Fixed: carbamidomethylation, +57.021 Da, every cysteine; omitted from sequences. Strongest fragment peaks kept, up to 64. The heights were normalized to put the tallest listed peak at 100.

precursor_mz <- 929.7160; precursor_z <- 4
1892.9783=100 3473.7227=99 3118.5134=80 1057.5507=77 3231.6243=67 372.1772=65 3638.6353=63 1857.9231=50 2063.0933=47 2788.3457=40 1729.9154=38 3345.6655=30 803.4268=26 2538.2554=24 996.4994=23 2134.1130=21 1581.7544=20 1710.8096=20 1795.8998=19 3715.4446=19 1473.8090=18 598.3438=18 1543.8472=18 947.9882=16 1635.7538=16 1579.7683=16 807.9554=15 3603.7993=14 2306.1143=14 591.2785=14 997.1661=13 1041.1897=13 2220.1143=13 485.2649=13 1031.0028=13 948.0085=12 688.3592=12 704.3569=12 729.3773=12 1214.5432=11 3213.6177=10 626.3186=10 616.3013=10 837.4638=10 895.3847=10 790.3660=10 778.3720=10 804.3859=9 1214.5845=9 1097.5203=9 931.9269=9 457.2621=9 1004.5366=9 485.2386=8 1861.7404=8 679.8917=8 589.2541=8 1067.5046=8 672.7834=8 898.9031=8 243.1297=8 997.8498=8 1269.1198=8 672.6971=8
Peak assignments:
y7	837.4638
y12^2	679.8917
y14 +AN	1543.8472
y15^2 +A	807.9554
y16 +D	1729.9154
y17 +Y	1892.9783
y19 +GL	2063.0933
y19^3	688.3592
y20 +A	2134.1130
y29^3	996.4994
y30 +M	3118.5134
y31 +L	3231.6243
y33 +EI	3473.7227
b2 +IE	243.1297
b3 +E	372.1772
b4 +I	485.2649
b5 +L	598.3438
b6 +M	729.3773
b10	1067.5046
b12^2 +LA	626.3186
b17	1710.8096
y31-18	3213.6177
b16-18	1635.7538
Rank 1: IEEILMSGGHLAEDSAGLYDAANVSVVHHVNQALR, probability 90%
PTMs: none | Molecular formula: C160H255N47O53S | Mass error: -2.0 ppm | Intensity explained: 50% | Cleavages seen: 16 of 34 | Protein's organism: Caulobacter vibrioides | Neutral mass: 3714.835 Da | Order taken from the database: I1-E2, S7-H10, L11-A12, E13-S15, A22-N23, V24-H28, H29-R35

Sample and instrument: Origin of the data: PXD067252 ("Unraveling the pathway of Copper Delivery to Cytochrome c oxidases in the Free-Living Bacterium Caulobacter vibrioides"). Source species: Caulobacter vibrioides NA1000. Conditions of this sample: strain: NA1000; material: whole cells. Enzyme: trypsin. The data come from timsTOF Pro.